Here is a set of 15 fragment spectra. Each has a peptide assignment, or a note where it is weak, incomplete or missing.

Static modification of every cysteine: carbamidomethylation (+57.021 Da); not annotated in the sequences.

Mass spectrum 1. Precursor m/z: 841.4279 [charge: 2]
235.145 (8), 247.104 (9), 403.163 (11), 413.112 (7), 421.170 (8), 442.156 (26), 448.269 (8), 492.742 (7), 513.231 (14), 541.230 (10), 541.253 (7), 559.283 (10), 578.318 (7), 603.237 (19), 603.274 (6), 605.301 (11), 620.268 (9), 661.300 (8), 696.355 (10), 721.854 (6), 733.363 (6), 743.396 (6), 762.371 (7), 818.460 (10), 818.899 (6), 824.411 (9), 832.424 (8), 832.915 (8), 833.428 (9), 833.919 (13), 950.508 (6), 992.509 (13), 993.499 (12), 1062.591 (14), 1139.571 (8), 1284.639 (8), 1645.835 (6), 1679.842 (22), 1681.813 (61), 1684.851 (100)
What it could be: {"QYQEALMQLESTLK": "90%"}
Peak labels:
235.145 (8) = unassigned, 247.104 (9) = unassigned, 403.163 (11) = b3-NH3, 413.112 (7) = unassigned, 421.170 (8) = unassigned, 442.156 (26) = unassigned, 448.269 (8) = y4, 492.742 (7) = unassigned, 513.231 (14) = unassigned, 541.230 (10) = unassigned, 541.253 (7) = unassigned, 559.283 (10) = unassigned, 578.318 (7) = unassigned, 603.237 (19) = b5-NH3, 603.274 (6) = unassigned, 605.301 (11) = unassigned, 620.268 (9) = b5, 661.300 (8) = unassigned, 696.355 (10) = unassigned, 721.854 (6) = unassigned, 733.363 (6) = b6, 743.396 (6) = unassigned, 762.371 (7) = unassigned, 818.460 (10) = y7, 818.899 (6) = unassigned, 824.411 (9) = unassigned, 832.424 (8) = parent-H2O²⁺, 832.915 (8) = parent-NH3²⁺, 833.428 (9) = unassigned, 833.919 (13) = unassigned, 950.508 (6) = unassigned, 992.509 (13) = unassigned, 993.499 (12) = unassigned, 1062.591 (14) = y9, 1139.571 (8) = unassigned, 1284.639 (8) = unassigned, 1645.835 (6) = unassigned, 1679.842 (22) = unassigned, 1681.813 (61) = unassigned, 1684.851 (100) = unassigned

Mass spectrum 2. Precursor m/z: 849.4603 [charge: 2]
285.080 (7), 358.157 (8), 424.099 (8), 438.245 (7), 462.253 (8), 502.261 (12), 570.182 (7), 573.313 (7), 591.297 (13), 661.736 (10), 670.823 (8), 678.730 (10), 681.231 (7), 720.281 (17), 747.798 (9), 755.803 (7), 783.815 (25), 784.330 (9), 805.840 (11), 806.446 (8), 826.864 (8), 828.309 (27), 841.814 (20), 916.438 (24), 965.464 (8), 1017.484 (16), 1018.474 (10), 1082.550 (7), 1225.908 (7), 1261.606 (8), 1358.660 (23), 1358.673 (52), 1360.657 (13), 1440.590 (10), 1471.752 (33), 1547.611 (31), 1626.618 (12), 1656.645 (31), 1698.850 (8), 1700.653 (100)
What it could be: {"LIIPMITGEEVPTER": "90%"}
Peak labels:
285.080 (7) = unassigned, 358.157 (8) = unassigned, 424.099 (8) = unassigned, 438.245 (7) = unassigned, 462.253 (8) = unassigned, 502.261 (12) = y4, 570.182 (7) = unassigned, 573.313 (7) = unassigned, 591.297 (13) = unassigned, 661.736 (10) = unassigned, 670.823 (8) = y12-H2O²⁺, 678.730 (10) = unassigned, 681.231 (7) = unassigned, 720.281 (17) = unassigned, 747.798 (9) = unassigned, 755.803 (7) = unassigned, 783.815 (25) = unassigned, 784.330 (9) = unassigned, 805.840 (11) = unassigned, 806.446 (8) = unassigned, 826.864 (8) = unassigned, 828.309 (27) = unassigned, 841.814 (20) = unassigned, 916.438 (24) = y8, 965.464 (8) = unassigned, 1017.484 (16) = y9, 1018.474 (10) = unassigned, 1082.550 (7) = unassigned, 1225.908 (7) = unassigned, 1261.606 (8) = y11, 1358.660 (23) = y12, 1358.673 (52) = unassigned, 1360.657 (13) = unassigned, 1440.590 (10) = unassigned, 1471.752 (33) = y13, 1547.611 (31) = unassigned, 1626.618 (12) = unassigned, 1656.645 (31) = unassigned, 1698.850 (8) = unassigned, 1700.653 (100) = unassigned

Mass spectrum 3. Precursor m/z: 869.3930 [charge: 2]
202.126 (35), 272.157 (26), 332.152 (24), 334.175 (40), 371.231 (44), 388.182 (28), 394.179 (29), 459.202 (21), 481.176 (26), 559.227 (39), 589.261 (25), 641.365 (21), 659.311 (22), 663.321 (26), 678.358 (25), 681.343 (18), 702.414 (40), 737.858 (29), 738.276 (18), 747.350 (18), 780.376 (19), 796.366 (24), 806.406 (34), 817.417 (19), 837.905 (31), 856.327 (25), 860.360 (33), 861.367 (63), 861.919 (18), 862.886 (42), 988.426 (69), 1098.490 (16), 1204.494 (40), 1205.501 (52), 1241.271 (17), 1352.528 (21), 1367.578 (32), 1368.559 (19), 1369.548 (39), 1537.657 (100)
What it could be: {"TVAVYSEQDTGQM[Oxidation]HR": "99%"}
Peak labels:
202.126 (35) = unassigned, 272.157 (26) = b3, 332.152 (24) = unassigned, 334.175 (40) = internal AVY, 371.231 (44) = b4, 388.182 (28) = unassigned, 394.179 (29) = unassigned, 459.202 (21) = y3, 481.176 (26) = unassigned, 559.227 (39) = y9²⁺, 589.261 (25) = unassigned, 641.365 (21) = unassigned, 659.311 (22) = unassigned, 663.321 (26) = unassigned, 678.358 (25) = unassigned, 681.343 (18) = unassigned, 702.414 (40) = unassigned, 737.858 (29) = unassigned, 738.276 (18) = unassigned, 747.350 (18) = unassigned, 780.376 (19) = unassigned, 796.366 (24) = y7-CH4SO, 806.406 (34) = unassigned, 817.417 (19) = unassigned, 837.905 (31) = unassigned, 856.327 (25) = unassigned, 860.360 (33) = y7, 861.367 (63) = unassigned, 861.919 (18) = unassigned, 862.886 (42) = unassigned, 988.426 (69) = y8, 1098.490 (16) = unassigned, 1204.494 (40) = y10, 1205.501 (52) = y10 13C, 1241.271 (17) = unassigned, 1352.528 (21) = unassigned, 1367.578 (32) = y11, 1368.559 (19) = unassigned, 1369.548 (39) = unassigned, 1537.657 (100) = y13

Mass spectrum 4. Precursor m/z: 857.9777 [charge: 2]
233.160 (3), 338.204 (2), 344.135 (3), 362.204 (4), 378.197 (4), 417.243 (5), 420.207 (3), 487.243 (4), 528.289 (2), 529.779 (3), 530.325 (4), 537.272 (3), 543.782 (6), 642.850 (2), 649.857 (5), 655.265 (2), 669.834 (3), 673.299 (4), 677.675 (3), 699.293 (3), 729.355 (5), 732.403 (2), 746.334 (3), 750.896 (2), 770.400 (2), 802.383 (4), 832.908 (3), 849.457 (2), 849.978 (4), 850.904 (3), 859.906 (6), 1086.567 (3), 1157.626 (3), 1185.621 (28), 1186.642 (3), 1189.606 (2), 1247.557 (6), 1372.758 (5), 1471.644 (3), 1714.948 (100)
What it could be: {"VKDRDDFPIVLVGNK": "90%"}
Peak labels:
233.160 (3) = unassigned, 338.204 (2) = unassigned, 344.135 (3) = unassigned, 362.204 (4) = unassigned, 378.197 (4) = unassigned, 417.243 (5) = y4, 420.207 (3) = unassigned, 487.243 (4) = b8²⁺, 528.289 (2) = unassigned, 529.779 (3) = unassigned, 530.325 (4) = y5, 537.272 (3) = unassigned, 543.782 (6) = b9²⁺, 642.850 (2) = unassigned, 649.857 (5) = b11²⁺, 655.265 (2) = unassigned, 669.834 (3) = unassigned, 673.299 (4) = unassigned, 677.675 (3) = unassigned, 699.293 (3) = unassigned, 729.355 (5) = b6, 732.403 (2) = unassigned, 746.334 (3) = unassigned, 750.896 (2) = unassigned, 770.400 (2) = unassigned, 802.383 (4) = unassigned, 832.908 (3) = unassigned, 849.457 (2) = parent-NH3²⁺, 849.978 (4) = unassigned, 850.904 (3) = unassigned, 859.906 (6) = unassigned, 1086.567 (3) = b9, 1157.626 (3) = a10, 1185.621 (28) = b10, 1186.642 (3) = unassigned, 1189.606 (2) = unassigned, 1247.557 (6) = unassigned, 1372.758 (5) = y12, 1471.644 (3) = unassigned, 1714.948 (100) = parent

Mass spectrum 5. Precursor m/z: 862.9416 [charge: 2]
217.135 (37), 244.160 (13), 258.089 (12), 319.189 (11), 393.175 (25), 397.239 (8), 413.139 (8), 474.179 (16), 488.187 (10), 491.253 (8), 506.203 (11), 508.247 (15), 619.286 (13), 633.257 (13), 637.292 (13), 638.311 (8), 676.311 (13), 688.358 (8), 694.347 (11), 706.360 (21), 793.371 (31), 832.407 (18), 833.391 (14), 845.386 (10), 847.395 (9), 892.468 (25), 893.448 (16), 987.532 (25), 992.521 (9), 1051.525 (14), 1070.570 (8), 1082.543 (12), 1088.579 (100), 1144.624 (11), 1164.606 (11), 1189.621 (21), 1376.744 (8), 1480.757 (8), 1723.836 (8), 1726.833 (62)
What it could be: {"MLSGFTPVVSSTEELK": "90%"}
Peak labels:
217.135 (37) = a2, 244.160 (13) = unassigned, 258.089 (12) = unassigned, 319.189 (11) = unassigned, 393.175 (25) = internal SGFT, 397.239 (8) = unassigned, 413.139 (8) = unassigned, 474.179 (16) = unassigned, 488.187 (10) = unassigned, 491.253 (8) = unassigned, 506.203 (11) = unassigned, 508.247 (15) = unassigned, 619.286 (13) = b6-H2O, 633.257 (13) = unassigned, 637.292 (13) = b6, 638.311 (8) = unassigned, 676.311 (13) = unassigned, 688.358 (8) = y6-H2O, 694.347 (11) = unassigned, 706.360 (21) = y6, 793.371 (31) = unassigned, 832.407 (18) = unassigned, 833.391 (14) = unassigned, 845.386 (10) = unassigned, 847.395 (9) = unassigned, 892.468 (25) = y8, 893.448 (16) = unassigned, 987.532 (25) = unassigned, 992.521 (9) = unassigned, 1051.525 (14) = unassigned, 1070.570 (8) = y10-H2O, 1082.543 (12) = unassigned, 1088.579 (100) = y10, 1144.624 (11) = unassigned, 1164.606 (11) = unassigned, 1189.621 (21) = y11, 1376.744 (8) = unassigned, 1480.757 (8) = y14, 1723.836 (8) = unassigned, 1726.833 (62) = unassigned

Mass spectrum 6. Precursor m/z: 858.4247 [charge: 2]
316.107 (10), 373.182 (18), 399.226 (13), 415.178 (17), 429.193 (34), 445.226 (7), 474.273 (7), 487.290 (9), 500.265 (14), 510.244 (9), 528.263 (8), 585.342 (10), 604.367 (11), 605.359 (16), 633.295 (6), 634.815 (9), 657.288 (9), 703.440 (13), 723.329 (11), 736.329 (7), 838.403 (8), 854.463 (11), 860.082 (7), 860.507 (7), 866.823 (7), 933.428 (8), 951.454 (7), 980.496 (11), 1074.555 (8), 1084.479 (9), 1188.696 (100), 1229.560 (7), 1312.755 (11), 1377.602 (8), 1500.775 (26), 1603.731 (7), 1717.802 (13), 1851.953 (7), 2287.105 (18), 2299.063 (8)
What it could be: {"ILIM[Oxidation]FMDICSELSK": "60%"}
Peak labels:
316.107 (10) = unassigned, 373.182 (18) = unassigned, 399.226 (13) = unassigned, 415.178 (17) = unassigned, 429.193 (34) = unassigned, 445.226 (7) = unassigned, 474.273 (7) = unassigned, 487.290 (9) = b4, 500.265 (14) = unassigned, 510.244 (9) = unassigned, 528.263 (8) = unassigned, 585.342 (10) = unassigned, 604.367 (11) = unassigned, 605.359 (16) = unassigned, 633.295 (6) = unassigned, 634.815 (9) = unassigned, 657.288 (9) = unassigned, 703.440 (13) = unassigned, 723.329 (11) = y6, 736.329 (7) = y12-H2O²⁺, 838.403 (8) = unassigned, 854.463 (11) = unassigned, 860.082 (7) = unassigned, 860.507 (7) = unassigned, 866.823 (7) = unassigned, 933.428 (8) = y8-H2O, 951.454 (7) = y8, 980.496 (11) = unassigned, 1074.555 (8) = unassigned, 1084.479 (9) = unassigned, 1188.696 (100) = unassigned, 1229.560 (7) = y10, 1312.755 (11) = unassigned, 1377.602 (8) = unassigned, 1500.775 (26) = unassigned, 1603.731 (7) = unassigned, 1717.802 (13) = unassigned, 1851.953 (7) = unassigned, 2287.105 (18) = unassigned, 2299.063 (8) = unassigned

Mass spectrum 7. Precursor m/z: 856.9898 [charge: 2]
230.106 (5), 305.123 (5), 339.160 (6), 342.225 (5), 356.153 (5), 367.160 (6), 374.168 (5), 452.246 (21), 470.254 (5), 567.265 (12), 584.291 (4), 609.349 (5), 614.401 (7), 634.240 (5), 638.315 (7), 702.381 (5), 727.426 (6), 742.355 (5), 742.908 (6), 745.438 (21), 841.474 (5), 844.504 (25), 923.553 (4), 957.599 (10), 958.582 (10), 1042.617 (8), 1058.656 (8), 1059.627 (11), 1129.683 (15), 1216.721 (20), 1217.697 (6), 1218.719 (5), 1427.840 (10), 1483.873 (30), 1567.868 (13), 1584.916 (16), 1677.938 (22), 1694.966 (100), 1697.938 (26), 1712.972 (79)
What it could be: {"QTGPISATLVMTRPIK": "99%"}
Peak labels:
230.106 (5) = unassigned, 305.123 (5) = unassigned, 339.160 (6) = unassigned, 342.225 (5) = unassigned, 356.153 (5) = unassigned, 367.160 (6) = b4-NH3, 374.168 (5) = unassigned, 452.246 (21) = unassigned, 470.254 (5) = unassigned, 567.265 (12) = unassigned, 584.291 (4) = unassigned, 609.349 (5) = unassigned, 614.401 (7) = y5, 634.240 (5) = unassigned, 638.315 (7) = b7-NH3, 702.381 (5) = unassigned, 727.426 (6) = y6-H2O, 742.355 (5) = unassigned, 742.908 (6) = unassigned, 745.438 (21) = y6, 841.474 (5) = unassigned, 844.504 (25) = y7, 923.553 (4) = unassigned, 957.599 (10) = y8, 958.582 (10) = unassigned, 1042.617 (8) = unassigned, 1058.656 (8) = y9, 1059.627 (11) = unassigned, 1129.683 (15) = y10, 1216.721 (20) = y11, 1217.697 (6) = unassigned, 1218.719 (5) = unassigned, 1427.840 (10) = unassigned, 1483.873 (30) = y14, 1567.868 (13) = y15-NH3, 1584.916 (16) = y15, 1677.938 (22) = unassigned, 1694.966 (100) = unassigned, 1697.938 (26) = unassigned, 1712.972 (79) = parent

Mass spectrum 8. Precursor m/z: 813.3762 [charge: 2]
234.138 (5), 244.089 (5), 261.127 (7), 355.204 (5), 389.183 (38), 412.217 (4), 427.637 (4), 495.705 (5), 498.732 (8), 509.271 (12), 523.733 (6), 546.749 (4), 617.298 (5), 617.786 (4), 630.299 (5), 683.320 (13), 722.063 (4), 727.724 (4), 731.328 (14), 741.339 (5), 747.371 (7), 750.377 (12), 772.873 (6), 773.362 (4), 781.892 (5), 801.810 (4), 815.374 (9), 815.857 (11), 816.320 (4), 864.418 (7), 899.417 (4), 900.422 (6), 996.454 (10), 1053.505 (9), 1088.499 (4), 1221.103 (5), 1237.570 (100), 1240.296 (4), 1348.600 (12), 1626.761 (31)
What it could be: {"M[Oxidation]LQPSGPPADKPEEN": "90%"}
Peak labels:
234.138 (5) = unassigned, 244.089 (5) = y2-H2O, 261.127 (7) = b2, 355.204 (5) = unassigned, 389.183 (38) = b3, 412.217 (4) = internal PADK, 427.637 (4) = unassigned, 495.705 (5) = unassigned, 498.732 (8) = y9²⁺, 509.271 (12) = b5-CH4SO, 523.733 (6) = unassigned, 546.749 (4) = unassigned, 617.298 (5) = unassigned, 617.786 (4) = unassigned, 630.299 (5) = b6, 683.320 (13) = y13²⁺, 722.063 (4) = unassigned, 727.724 (4) = unassigned, 731.328 (14) = y6, 741.339 (5) = unassigned, 747.371 (7) = unassigned, 750.377 (12) = unassigned, 772.873 (6) = unassigned, 773.362 (4) = unassigned, 781.892 (5) = unassigned, 801.810 (4) = unassigned, 815.374 (9) = unassigned, 815.857 (11) = unassigned, 816.320 (4) = unassigned, 864.418 (7) = unassigned, 899.417 (4) = y8, 900.422 (6) = unassigned, 996.454 (10) = y9, 1053.505 (9) = y10, 1088.499 (4) = unassigned, 1221.103 (5) = unassigned, 1237.570 (100) = y12, 1240.296 (4) = unassigned, 1348.600 (12) = y13-NH3, 1626.761 (31) = unassigned

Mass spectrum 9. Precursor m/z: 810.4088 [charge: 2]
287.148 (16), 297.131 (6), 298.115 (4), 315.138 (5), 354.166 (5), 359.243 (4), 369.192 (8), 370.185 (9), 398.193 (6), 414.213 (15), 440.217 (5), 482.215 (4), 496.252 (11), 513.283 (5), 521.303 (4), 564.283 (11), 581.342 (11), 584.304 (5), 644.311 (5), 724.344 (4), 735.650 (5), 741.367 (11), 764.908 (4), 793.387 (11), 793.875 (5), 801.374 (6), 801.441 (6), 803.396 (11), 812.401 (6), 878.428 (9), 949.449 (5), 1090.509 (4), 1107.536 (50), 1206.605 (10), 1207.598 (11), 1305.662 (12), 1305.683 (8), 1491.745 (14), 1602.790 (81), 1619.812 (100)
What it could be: {"GAREVASTPASSFPSR": "90%"}
Peak labels:
287.148 (16) = unassigned, 297.131 (6) = unassigned, 298.115 (4) = unassigned, 315.138 (5) = unassigned, 354.166 (5) = unassigned, 359.243 (4) = unassigned, 369.192 (8) = unassigned, 370.185 (9) = unassigned, 398.193 (6) = unassigned, 414.213 (15) = b4, 440.217 (5) = unassigned, 482.215 (4) = unassigned, 496.252 (11) = b5-NH3, 513.283 (5) = b5, 521.303 (4) = unassigned, 564.283 (11) = unassigned, 581.342 (11) = unassigned, 584.304 (5) = b6, 644.311 (5) = unassigned, 724.344 (4) = unassigned, 735.650 (5) = unassigned, 741.367 (11) = unassigned, 764.908 (4) = unassigned, 793.387 (11) = unassigned, 793.875 (5) = unassigned, 801.374 (6) = unassigned, 801.441 (6) = unassigned, 803.396 (11) = unassigned, 812.401 (6) = unassigned, 878.428 (9) = unassigned, 949.449 (5) = unassigned, 1090.509 (4) = y11-NH3, 1107.536 (50) = y11, 1206.605 (10) = y12, 1207.598 (11) = y12 13C, 1305.662 (12) = unassigned, 1305.683 (8) = unassigned, 1491.745 (14) = y14, 1602.790 (81) = unassigned, 1619.812 (100) = parent

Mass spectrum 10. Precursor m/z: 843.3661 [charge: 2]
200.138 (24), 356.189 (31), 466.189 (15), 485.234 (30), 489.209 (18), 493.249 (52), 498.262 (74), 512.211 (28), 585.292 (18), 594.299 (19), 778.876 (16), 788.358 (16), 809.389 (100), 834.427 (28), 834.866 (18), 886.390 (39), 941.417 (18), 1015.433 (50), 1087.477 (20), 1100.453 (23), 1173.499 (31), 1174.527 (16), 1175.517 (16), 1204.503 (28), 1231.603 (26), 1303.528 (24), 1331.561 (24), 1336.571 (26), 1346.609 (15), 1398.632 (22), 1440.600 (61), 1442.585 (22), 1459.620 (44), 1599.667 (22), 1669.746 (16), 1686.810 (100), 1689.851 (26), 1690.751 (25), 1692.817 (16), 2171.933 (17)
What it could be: {"NIQETCMSQTGFNR": "90%"}
Peak labels:
200.138 (24) = a2, 356.189 (31) = b3, 466.189 (15) = unassigned, 485.234 (30) = b4, 489.209 (18) = unassigned, 493.249 (52) = y4, 498.262 (74) = unassigned, 512.211 (28) = unassigned, 585.292 (18) = unassigned, 594.299 (19) = y5, 778.876 (16) = unassigned, 788.358 (16) = unassigned, 809.389 (100) = y7, 834.427 (28) = unassigned, 834.866 (18) = parent-NH3²⁺, 886.390 (39) = unassigned, 941.417 (18) = unassigned, 1015.433 (50) = unassigned, 1087.477 (20) = unassigned, 1100.453 (23) = y9, 1173.499 (31) = unassigned, 1174.527 (16) = unassigned, 1175.517 (16) = unassigned, 1204.503 (28) = unassigned, 1231.603 (26) = unassigned, 1303.528 (24) = unassigned, 1331.561 (24) = unassigned, 1336.571 (26) = unassigned, 1346.609 (15) = unassigned, 1398.632 (22) = unassigned, 1440.600 (61) = y12-H2O, 1442.585 (22) = unassigned, 1459.620 (44) = unassigned, 1599.667 (22) = unassigned, 1669.746 (16) = unassigned, 1686.810 (100) = unassigned, 1689.851 (26) = unassigned, 1690.751 (25) = unassigned, 1692.817 (16) = unassigned, 2171.933 (17) = unassigned

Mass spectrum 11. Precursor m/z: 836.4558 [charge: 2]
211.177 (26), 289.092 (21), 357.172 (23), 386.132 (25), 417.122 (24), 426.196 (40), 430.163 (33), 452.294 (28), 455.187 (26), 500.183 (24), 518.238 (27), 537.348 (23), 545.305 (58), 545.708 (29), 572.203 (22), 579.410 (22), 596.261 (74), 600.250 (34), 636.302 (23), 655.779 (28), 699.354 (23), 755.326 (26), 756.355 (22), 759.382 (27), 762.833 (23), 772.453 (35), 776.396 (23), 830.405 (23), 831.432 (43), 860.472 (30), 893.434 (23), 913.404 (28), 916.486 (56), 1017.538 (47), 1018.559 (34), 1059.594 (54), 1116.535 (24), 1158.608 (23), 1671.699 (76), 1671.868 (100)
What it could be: {"LNSLNLTGNMIGSLPK": "60%"}
Peak labels:
211.177 (26) = unassigned, 289.092 (21) = unassigned, 357.172 (23) = unassigned, 386.132 (25) = unassigned, 417.122 (24) = unassigned, 426.196 (40) = unassigned, 430.163 (33) = unassigned, 452.294 (28) = unassigned, 455.187 (26) = unassigned, 500.183 (24) = unassigned, 518.238 (27) = unassigned, 537.348 (23) = unassigned, 545.305 (58) = unassigned, 545.708 (29) = unassigned, 572.203 (22) = unassigned, 579.410 (22) = unassigned, 596.261 (74) = unassigned, 600.250 (34) = unassigned, 636.302 (23) = unassigned, 655.779 (28) = unassigned, 699.354 (23) = unassigned, 755.326 (26) = unassigned, 756.355 (22) = unassigned, 759.382 (27) = unassigned, 762.833 (23) = unassigned, 772.453 (35) = unassigned, 776.396 (23) = unassigned, 830.405 (23) = unassigned, 831.432 (43) = unassigned, 860.472 (30) = unassigned, 893.434 (23) = unassigned, 913.404 (28) = unassigned, 916.486 (56) = y9, 1017.538 (47) = y10, 1018.559 (34) = unassigned, 1059.594 (54) = unassigned, 1116.535 (24) = unassigned, 1158.608 (23) = unassigned, 1671.699 (76) = unassigned, 1671.868 (100) = unassigned

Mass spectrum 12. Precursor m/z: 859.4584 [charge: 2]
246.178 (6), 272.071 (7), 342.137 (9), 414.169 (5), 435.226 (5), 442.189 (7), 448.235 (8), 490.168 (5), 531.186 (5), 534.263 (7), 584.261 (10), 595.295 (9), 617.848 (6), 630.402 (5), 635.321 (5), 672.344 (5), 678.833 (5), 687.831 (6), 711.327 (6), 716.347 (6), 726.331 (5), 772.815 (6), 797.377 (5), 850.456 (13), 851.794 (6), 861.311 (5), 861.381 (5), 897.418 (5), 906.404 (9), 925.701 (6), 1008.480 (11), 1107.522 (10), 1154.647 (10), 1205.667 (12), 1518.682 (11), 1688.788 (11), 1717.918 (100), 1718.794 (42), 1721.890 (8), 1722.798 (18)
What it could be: {"FSVTEPSRPGESVVVK": "60%"}
Peak labels:
246.178 (6) = y2, 272.071 (7) = unassigned, 342.137 (9) = unassigned, 414.169 (5) = unassigned, 435.226 (5) = b4, 442.189 (7) = unassigned, 448.235 (8) = unassigned, 490.168 (5) = unassigned, 531.186 (5) = unassigned, 534.263 (7) = unassigned, 584.261 (10) = unassigned, 595.295 (9) = unassigned, 617.848 (6) = unassigned, 630.402 (5) = unassigned, 635.321 (5) = unassigned, 672.344 (5) = unassigned, 678.833 (5) = b13-NH3²⁺, 687.831 (6) = unassigned, 711.327 (6) = unassigned, 716.347 (6) = unassigned, 726.331 (5) = unassigned, 772.815 (6) = unassigned, 797.377 (5) = unassigned, 850.456 (13) = parent-H2O²⁺, 851.794 (6) = unassigned, 861.311 (5) = unassigned, 861.381 (5) = unassigned, 897.418 (5) = unassigned, 906.404 (9) = unassigned, 925.701 (6) = unassigned, 1008.480 (11) = unassigned, 1107.522 (10) = unassigned, 1154.647 (10) = y11, 1205.667 (12) = unassigned, 1518.682 (11) = unassigned, 1688.788 (11) = unassigned, 1717.918 (100) = parent, 1718.794 (42) = unassigned, 1721.890 (8) = unassigned, 1722.798 (18) = unassigned

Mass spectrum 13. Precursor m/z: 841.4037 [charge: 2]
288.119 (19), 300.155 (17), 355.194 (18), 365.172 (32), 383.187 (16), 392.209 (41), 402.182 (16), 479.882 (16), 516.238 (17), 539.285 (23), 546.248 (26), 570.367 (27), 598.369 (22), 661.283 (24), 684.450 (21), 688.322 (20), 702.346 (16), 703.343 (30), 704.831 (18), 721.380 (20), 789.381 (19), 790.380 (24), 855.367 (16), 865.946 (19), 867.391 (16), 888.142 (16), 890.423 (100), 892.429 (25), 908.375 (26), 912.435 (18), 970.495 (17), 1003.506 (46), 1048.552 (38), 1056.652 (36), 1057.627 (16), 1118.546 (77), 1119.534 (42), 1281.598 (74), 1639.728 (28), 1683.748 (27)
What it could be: {"EASIYDLTSYFTGSK": "99%"}
Peak labels:
288.119 (19) = b3, 300.155 (17) = unassigned, 355.194 (18) = unassigned, 365.172 (32) = unassigned, 383.187 (16) = b4-H2O, 392.209 (41) = y4, 402.182 (16) = unassigned, 479.882 (16) = unassigned, 516.238 (17) = unassigned, 539.285 (23) = y5, 546.248 (26) = b5-H2O, 570.367 (27) = unassigned, 598.369 (22) = unassigned, 661.283 (24) = b6-H2O, 684.450 (21) = unassigned, 688.322 (20) = unassigned, 702.346 (16) = y6, 703.343 (30) = unassigned, 704.831 (18) = unassigned, 721.380 (20) = unassigned, 789.381 (19) = y7, 790.380 (24) = unassigned, 855.367 (16) = unassigned, 865.946 (19) = unassigned, 867.391 (16) = unassigned, 888.142 (16) = unassigned, 890.423 (100) = y8, 892.429 (25) = unassigned, 908.375 (26) = unassigned, 912.435 (18) = unassigned, 970.495 (17) = unassigned, 1003.506 (46) = y9, 1048.552 (38) = unassigned, 1056.652 (36) = unassigned, 1057.627 (16) = unassigned, 1118.546 (77) = y10, 1119.534 (42) = unassigned, 1281.598 (74) = y11, 1639.728 (28) = unassigned, 1683.748 (27) = unassigned

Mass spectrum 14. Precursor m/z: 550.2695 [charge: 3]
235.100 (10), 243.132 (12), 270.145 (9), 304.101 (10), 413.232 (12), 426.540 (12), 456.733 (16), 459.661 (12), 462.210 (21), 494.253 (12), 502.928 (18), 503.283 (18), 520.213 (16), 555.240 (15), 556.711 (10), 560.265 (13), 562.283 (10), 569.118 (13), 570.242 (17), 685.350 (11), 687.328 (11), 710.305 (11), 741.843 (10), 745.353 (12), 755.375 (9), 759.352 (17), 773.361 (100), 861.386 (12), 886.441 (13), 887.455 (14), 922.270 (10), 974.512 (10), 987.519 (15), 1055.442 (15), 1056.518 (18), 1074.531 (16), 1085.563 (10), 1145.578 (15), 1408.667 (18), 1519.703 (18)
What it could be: {"CVFPASPRDLETEK": "90%"}
Peak labels:
235.100 (10) = unassigned, 243.132 (12) = unassigned, 270.145 (9) = unassigned, 304.101 (10) = unassigned, 413.232 (12) = unassigned, 426.540 (12) = unassigned, 456.733 (16) = unassigned, 459.661 (12) = unassigned, 462.210 (21) = unassigned, 494.253 (12) = y8²⁺, 502.928 (18) = unassigned, 503.283 (18) = unassigned, 520.213 (16) = unassigned, 555.240 (15) = unassigned, 556.711 (10) = unassigned, 560.265 (13) = unassigned, 562.283 (10) = unassigned, 569.118 (13) = unassigned, 570.242 (17) = unassigned, 685.350 (11) = unassigned, 687.328 (11) = b12²⁺, 710.305 (11) = unassigned, 741.843 (10) = unassigned, 745.353 (12) = unassigned, 755.375 (9) = unassigned, 759.352 (17) = b7, 773.361 (100) = unassigned, 861.386 (12) = unassigned, 886.441 (13) = unassigned, 887.455 (14) = unassigned, 922.270 (10) = unassigned, 974.512 (10) = unassigned, 987.519 (15) = y8, 1055.442 (15) = unassigned, 1056.518 (18) = y9-H2O, 1074.531 (16) = y9, 1085.563 (10) = unassigned, 1145.578 (15) = y10, 1408.667 (18) = unassigned, 1519.703 (18) = unassigned

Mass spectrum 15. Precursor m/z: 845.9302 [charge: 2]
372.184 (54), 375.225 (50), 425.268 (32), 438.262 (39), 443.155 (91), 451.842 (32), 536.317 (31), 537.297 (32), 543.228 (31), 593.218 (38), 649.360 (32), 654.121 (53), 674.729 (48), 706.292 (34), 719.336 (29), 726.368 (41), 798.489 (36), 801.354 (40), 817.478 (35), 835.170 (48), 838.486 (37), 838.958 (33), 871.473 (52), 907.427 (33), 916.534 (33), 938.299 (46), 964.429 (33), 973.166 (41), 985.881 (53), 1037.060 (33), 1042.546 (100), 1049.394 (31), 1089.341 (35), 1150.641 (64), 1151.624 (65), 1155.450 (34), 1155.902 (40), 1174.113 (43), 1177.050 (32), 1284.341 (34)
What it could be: {"[Gln->pyro-Glu]-QSDQVSFVSLIEDLK": "90%"}
Peak labels:
372.184 (54) = unassigned, 375.225 (50) = y3, 425.268 (32) = unassigned, 438.262 (39) = unassigned, 443.155 (91) = unassigned, 451.842 (32) = unassigned, 536.317 (31) = unassigned, 537.297 (32) = unassigned, 543.228 (31) = unassigned, 593.218 (38) = unassigned, 649.360 (32) = unassigned, 654.121 (53) = unassigned, 674.729 (48) = unassigned, 706.292 (34) = unassigned, 719.336 (29) = unassigned, 726.368 (41) = unassigned, 798.489 (36) = unassigned, 801.354 (40) = unassigned, 817.478 (35) = y7, 835.170 (48) = unassigned, 838.486 (37) = unassigned, 838.958 (33) = unassigned, 871.473 (52) = unassigned, 907.427 (33) = unassigned, 916.534 (33) = y8, 938.299 (46) = unassigned, 964.429 (33) = unassigned, 973.166 (41) = unassigned, 985.881 (53) = unassigned, 1037.060 (33) = unassigned, 1042.546 (100) = unassigned, 1049.394 (31) = unassigned, 1089.341 (35) = unassigned, 1150.641 (64) = y10, 1151.624 (65) = unassigned, 1155.450 (34) = unassigned, 1155.902 (40) = unassigned, 1174.113 (43) = unassigned, 1177.050 (32) = unassigned, 1284.341 (34) = unassigned

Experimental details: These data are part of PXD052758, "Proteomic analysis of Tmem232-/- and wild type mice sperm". Derived from Mus musculus. Digestion protease: trypsin. The experiment used timsTOF Pro as its mass spectrometer. Fragment peaks have been charge-reduced to 1+ wherever their charge could be determined.